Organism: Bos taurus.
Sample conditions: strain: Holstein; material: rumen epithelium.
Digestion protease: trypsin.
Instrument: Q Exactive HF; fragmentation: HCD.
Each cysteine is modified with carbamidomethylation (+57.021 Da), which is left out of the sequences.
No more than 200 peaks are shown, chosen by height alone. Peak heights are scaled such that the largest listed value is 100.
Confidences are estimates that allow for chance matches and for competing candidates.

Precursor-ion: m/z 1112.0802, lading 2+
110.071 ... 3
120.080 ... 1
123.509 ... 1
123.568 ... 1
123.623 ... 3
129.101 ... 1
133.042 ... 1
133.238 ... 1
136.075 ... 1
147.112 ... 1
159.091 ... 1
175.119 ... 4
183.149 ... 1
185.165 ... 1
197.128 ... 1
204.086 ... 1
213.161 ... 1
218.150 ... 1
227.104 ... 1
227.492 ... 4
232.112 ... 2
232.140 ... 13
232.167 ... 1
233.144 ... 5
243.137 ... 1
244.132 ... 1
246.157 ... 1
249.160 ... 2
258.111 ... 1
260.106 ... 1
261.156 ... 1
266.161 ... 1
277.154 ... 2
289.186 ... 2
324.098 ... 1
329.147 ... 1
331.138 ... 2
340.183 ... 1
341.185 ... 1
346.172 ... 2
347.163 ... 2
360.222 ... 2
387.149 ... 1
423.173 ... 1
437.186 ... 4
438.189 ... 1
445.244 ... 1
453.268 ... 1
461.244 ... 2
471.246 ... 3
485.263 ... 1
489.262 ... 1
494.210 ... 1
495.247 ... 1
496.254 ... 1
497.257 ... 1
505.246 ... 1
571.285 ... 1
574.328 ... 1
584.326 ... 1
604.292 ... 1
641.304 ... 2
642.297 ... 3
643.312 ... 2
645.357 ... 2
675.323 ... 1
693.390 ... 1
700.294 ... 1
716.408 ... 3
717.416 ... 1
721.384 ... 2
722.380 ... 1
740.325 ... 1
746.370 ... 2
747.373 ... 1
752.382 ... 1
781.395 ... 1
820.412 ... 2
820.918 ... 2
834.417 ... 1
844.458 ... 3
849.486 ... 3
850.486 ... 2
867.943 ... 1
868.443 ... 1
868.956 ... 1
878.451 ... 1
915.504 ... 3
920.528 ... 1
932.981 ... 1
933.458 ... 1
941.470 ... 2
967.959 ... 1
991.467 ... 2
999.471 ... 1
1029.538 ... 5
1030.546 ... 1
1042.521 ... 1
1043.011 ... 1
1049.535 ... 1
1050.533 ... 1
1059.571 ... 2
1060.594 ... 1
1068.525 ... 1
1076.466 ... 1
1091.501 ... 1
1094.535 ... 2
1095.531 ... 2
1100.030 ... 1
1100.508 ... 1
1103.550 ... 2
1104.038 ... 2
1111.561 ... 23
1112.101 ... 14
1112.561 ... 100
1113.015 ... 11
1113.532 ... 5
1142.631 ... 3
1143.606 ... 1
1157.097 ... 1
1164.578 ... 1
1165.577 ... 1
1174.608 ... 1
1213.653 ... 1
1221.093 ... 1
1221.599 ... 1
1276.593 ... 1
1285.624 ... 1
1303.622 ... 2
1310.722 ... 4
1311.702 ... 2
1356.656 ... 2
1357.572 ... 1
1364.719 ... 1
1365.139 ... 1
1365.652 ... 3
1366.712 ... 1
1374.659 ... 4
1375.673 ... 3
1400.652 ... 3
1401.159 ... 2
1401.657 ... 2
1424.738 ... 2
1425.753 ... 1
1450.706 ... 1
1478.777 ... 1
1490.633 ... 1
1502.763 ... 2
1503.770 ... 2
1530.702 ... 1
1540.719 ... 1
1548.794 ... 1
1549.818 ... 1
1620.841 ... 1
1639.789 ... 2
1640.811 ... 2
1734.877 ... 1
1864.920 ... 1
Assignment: VLEELHKAEDSLLAADEAAAK, confident, 99%
Monoisotopic mass: 2222.1430 Da | Mass error: +1.3 ppm | Backbone bonds with an ion: 18 of 20 | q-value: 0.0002 | Source protein: Tropomyosin 1 (TPM1, A0A3Q1LPQ6) | Location: 92-112 | Residues the ladder does not order: V1-L2, S11-L12
Ions assigned:
y14 1374.659
b7 849.486
H immonium 110.071
b4 471.246
y14 isotope 1375.673
y15 isotope 1503.770
y15 1502.763
y11 1059.571
b6 721.384
p-NH3(2+) 1103.550
y16 1639.789
y8 746.370
y4 360.222
y16(2+) 820.412
y13 1303.622
y14-H2O 1356.656
y3 289.186
y13-H2O(2+) 643.312
y16(2+) isotope 820.918
b7 isotope 850.486
y18(2+) 941.470
y5 489.262
b10 1164.578
b8 920.528
y18-NH3(2+) 932.981
a6 693.390
y7 675.323
y18-NH3 1864.920
y1 147.112
b2 213.161
b14 1548.794
y6 604.292
y11-NH3 1042.521
y2 218.150
y13-H2O 1285.624
b16 1734.877
b10 isotope 1165.577
y1-H2O 129.101
b16(2+) isotope 868.443
b16(2+) 867.943
b12 1364.719
internal-AADE 387.149
y12 1174.608
b5 584.326
y8 isotope 747.373
a2 185.165
Probably co-isolated: IYCVACQELDSDVDKDNPALNAQAALSQAR (3+, m/z 1112.53): y1 175.119, y2 246.157, b2 277.154, b3 437.186, y4 461.244, y5 574.328, y8 844.458, y10 1029.538, y12 1213.653